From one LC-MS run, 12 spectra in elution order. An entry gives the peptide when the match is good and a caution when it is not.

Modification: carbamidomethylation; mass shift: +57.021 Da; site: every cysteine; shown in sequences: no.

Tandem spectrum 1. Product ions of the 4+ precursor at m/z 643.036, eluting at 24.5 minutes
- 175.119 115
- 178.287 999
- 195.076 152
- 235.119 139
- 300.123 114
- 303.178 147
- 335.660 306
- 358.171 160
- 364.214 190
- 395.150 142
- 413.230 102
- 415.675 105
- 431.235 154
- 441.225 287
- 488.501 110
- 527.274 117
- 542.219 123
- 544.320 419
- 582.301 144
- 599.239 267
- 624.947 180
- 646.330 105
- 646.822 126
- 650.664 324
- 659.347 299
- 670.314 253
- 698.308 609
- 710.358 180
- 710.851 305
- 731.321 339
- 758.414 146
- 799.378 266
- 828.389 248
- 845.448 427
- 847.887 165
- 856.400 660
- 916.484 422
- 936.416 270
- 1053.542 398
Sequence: CPHFGVCGGCQQQHASVDLQQR (firm, 99%)
Mods: only the fixed ones; Calculated mass: 2568.1169 Da
Peak annotations:
y(1) 175.119
int PH 235.119
b(5)++ 300.123
y(2) 303.178
b(3) 395.150
y(3) 431.235
int HFGV 441.225
y(9)++ 527.274
b(4) 542.219
y(4) 544.320
y(10)-H2O++ 582.301
b(5) 599.239
y(11)-H2O++ 646.330
y(11)-NH3++ 646.822
y(5) 659.347
a(6) 670.314
b(6) 698.308
y(12)-H2O++ 710.358
y(12)-NH3++ 710.851
y(6) 758.414
y(13)++ 799.378
y(7) 845.448
y(15)-NH3++ 847.887
y(15)++ 856.400
y(8) 916.484
y(16)++ 936.416
y(9) 1053.542

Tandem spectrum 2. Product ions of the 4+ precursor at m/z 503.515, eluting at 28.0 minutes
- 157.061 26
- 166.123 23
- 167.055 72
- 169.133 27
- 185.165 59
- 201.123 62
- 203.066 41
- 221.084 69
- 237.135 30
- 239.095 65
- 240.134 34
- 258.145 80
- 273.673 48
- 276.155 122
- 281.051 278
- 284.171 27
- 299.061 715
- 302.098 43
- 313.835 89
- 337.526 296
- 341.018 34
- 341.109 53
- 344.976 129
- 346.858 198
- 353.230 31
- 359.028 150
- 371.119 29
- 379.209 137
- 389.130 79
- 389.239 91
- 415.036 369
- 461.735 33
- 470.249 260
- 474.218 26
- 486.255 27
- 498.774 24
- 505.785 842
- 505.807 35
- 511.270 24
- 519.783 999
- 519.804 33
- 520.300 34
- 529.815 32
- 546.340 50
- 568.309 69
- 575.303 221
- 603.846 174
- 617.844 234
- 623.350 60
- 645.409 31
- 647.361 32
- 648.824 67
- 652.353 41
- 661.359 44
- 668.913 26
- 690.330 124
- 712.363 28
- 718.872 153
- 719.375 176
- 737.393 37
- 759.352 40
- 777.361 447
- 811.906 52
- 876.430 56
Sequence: HIRDRFNVPVSDADIEK (firm, 99%)
Mods: none; Calculated mass: 2010.0283 Da
Peak annotations:
int SD 203.066
y(2)-H2O 258.145
y(2) 276.155
int DAD 302.098
b(7)+++ 313.835
b(8)+++ 346.858
b(9)+++ 379.209
int SDAD 389.130
y(3) 389.239
b(7)-NH3++ 461.735
b(7)++ 470.249
y(4)-H2O 486.255
b(8)-NH3++ 511.270
b(8)++ 519.783
b(9)++ 568.309
y(5) 575.303
b(10)++ 617.844
b(11)-H2O++ 652.353
b(11)++ 661.359
y(6) 690.330
b(12)++ 718.872
b(12)++ isotope 719.375
y(7)-H2O 759.352
y(7) 777.361
b(14)++ 811.906
y(8) 876.430

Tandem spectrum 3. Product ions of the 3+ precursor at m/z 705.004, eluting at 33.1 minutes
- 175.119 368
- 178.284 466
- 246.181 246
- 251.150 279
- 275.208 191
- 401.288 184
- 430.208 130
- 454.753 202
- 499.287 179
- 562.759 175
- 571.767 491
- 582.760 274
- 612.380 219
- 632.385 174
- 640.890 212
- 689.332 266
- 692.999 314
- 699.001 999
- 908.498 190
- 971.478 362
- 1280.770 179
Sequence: no confident match

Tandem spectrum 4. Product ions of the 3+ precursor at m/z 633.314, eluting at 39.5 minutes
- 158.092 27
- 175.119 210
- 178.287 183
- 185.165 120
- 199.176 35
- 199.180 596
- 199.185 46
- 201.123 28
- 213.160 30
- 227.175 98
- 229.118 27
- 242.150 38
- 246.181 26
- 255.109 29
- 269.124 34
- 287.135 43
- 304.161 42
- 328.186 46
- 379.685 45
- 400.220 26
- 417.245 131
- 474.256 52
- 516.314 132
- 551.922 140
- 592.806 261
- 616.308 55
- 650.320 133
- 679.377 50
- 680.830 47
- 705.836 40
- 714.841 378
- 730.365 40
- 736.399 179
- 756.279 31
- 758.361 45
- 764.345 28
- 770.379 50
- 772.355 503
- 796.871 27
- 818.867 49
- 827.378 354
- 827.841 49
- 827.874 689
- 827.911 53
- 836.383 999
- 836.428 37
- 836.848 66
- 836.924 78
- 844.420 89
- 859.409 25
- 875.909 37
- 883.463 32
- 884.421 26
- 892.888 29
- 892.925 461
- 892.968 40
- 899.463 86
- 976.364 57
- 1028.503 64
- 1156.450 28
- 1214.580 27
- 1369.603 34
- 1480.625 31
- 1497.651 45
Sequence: LLQDEDREYGYVIER (firm, 99%)
Mods: none; Calculated mass: 1896.9218 Da
Peak annotations:
y(1)-NH3 158.092
y(1) 175.119
int VI-CO 185.165
a(2) 199.180
int VI 213.160
b(2) 227.175
int LQ 242.150
y(2)-NH3 287.135
y(2) 304.161
y(3)-NH3 400.220
y(3) 417.245
y(4) 516.314
y(9)++ 592.806
y(10)++ 650.320
y(5) 679.377
y(11)-H2O++ 705.836
y(11)++ 714.841
y(6) 736.399
y(12)++ 772.355
y(13)-H2O++ 827.378
y(13)-NH3++ 827.874
y(13)++ 836.383
y(14)++ 892.925
y(7) 899.463
y(8) 1028.503

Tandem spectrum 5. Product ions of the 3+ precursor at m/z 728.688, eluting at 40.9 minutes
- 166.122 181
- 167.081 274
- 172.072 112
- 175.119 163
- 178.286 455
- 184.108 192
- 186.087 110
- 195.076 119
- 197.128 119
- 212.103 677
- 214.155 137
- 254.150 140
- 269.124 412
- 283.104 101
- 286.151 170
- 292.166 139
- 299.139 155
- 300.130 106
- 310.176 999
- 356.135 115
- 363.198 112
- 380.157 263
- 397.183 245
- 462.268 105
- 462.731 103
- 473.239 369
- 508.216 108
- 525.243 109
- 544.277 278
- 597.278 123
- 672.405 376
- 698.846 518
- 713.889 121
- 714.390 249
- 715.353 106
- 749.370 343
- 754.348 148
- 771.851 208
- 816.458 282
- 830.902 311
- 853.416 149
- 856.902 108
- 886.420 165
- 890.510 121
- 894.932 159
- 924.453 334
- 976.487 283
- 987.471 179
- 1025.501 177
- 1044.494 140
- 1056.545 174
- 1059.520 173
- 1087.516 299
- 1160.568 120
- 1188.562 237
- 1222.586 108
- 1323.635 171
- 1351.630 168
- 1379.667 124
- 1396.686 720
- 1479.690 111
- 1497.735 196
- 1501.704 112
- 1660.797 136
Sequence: unassigned

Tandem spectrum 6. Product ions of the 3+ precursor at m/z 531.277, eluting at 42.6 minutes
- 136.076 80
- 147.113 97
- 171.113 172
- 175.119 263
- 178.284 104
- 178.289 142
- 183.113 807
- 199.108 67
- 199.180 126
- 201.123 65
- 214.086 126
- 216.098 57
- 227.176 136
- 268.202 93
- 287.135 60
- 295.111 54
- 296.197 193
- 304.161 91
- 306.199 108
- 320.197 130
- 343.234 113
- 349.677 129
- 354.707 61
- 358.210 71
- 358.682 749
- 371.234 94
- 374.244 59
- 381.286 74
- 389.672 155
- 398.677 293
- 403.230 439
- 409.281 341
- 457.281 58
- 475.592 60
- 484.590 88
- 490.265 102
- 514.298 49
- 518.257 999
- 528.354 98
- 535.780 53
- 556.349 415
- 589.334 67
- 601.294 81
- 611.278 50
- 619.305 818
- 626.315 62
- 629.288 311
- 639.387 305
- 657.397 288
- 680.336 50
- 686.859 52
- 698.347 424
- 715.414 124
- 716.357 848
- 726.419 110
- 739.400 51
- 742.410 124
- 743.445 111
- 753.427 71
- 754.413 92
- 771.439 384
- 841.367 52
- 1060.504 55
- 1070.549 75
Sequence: not identified

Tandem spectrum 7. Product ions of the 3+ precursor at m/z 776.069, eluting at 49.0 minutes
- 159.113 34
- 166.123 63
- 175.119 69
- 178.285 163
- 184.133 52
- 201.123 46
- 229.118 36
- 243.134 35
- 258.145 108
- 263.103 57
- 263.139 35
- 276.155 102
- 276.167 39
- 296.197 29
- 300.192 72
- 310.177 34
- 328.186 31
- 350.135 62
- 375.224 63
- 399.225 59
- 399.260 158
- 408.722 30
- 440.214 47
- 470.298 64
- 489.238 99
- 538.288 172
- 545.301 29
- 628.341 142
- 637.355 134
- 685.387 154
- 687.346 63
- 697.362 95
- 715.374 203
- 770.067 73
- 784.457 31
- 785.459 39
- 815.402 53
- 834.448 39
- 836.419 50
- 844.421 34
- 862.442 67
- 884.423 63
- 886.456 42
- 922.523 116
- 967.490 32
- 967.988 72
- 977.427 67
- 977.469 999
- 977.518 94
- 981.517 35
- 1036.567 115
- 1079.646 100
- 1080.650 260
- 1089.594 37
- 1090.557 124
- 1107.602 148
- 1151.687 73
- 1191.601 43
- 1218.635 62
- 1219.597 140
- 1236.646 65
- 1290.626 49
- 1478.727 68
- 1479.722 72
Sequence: no peptide assigned

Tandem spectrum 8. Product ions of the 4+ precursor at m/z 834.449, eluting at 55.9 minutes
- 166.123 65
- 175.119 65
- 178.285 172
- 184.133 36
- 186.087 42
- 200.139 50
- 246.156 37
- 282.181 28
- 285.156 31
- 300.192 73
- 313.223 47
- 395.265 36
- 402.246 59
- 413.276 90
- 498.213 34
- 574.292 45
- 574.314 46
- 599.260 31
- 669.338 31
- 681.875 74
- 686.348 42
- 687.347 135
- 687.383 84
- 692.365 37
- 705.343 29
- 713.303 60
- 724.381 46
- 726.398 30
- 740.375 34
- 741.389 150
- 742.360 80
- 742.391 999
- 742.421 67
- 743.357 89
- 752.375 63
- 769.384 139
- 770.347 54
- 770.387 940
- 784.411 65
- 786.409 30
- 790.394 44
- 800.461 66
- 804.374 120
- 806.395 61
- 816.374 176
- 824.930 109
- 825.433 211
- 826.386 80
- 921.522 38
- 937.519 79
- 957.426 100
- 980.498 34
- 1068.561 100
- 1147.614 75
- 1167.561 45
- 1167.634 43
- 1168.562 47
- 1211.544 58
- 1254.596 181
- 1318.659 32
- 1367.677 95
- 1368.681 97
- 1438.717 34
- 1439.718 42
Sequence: no peptide assigned

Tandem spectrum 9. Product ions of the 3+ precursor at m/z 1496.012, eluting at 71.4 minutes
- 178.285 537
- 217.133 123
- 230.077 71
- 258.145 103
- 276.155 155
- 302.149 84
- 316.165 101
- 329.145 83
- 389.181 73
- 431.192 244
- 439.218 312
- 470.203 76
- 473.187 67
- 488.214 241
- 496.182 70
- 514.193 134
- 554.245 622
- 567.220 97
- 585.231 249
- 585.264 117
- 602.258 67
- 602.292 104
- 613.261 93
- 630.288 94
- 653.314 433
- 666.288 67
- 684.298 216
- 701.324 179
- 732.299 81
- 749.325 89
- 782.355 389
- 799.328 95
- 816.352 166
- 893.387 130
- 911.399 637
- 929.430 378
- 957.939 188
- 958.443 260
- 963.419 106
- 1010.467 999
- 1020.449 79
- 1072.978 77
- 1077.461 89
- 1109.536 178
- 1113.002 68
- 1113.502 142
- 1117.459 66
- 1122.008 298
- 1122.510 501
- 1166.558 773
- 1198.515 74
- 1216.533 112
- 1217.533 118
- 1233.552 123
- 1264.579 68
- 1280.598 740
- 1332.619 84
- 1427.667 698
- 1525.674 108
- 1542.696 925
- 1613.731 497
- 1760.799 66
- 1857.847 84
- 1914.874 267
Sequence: unknown

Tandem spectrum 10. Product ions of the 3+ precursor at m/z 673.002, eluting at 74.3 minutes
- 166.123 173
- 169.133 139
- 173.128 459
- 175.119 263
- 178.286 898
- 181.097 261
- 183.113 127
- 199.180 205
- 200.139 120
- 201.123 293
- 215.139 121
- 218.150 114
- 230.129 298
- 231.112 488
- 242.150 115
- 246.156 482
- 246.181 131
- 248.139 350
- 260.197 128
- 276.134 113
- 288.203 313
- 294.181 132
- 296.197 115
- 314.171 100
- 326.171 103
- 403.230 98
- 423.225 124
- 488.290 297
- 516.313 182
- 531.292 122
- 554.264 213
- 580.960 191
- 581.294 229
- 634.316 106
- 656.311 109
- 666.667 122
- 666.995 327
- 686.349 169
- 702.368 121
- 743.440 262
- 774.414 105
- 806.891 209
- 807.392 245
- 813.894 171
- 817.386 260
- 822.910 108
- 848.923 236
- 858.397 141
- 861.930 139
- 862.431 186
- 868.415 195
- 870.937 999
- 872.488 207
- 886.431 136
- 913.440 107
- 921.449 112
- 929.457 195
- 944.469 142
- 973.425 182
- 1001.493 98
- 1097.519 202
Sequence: unknown

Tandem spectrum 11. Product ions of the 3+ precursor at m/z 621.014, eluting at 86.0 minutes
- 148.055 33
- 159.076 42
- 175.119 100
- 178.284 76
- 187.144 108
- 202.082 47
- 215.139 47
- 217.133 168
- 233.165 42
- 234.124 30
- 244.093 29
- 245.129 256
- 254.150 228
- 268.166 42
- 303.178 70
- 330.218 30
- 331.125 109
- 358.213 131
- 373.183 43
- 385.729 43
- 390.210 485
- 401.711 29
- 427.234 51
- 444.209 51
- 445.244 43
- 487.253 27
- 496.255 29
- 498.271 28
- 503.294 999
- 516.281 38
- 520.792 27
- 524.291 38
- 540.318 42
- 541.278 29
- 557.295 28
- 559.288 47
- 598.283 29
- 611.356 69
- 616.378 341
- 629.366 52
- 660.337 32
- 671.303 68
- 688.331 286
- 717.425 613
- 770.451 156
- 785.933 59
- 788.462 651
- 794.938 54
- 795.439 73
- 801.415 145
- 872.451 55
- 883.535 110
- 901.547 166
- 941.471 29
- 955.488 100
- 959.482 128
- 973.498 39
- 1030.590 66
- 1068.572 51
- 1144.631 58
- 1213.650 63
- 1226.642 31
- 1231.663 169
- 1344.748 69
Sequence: not identified

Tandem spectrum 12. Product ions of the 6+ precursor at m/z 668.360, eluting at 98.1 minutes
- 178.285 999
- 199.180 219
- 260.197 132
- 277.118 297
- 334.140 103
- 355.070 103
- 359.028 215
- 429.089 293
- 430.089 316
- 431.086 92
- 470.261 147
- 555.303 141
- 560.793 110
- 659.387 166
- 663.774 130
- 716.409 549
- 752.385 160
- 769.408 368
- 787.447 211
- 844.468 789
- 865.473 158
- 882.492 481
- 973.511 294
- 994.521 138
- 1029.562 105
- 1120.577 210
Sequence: no peptide assigned

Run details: Biological source: Escherichia coli. The peptides come from proteins digested with trypsin. Analysis was carried out on Orbitrap Fusion Lumos.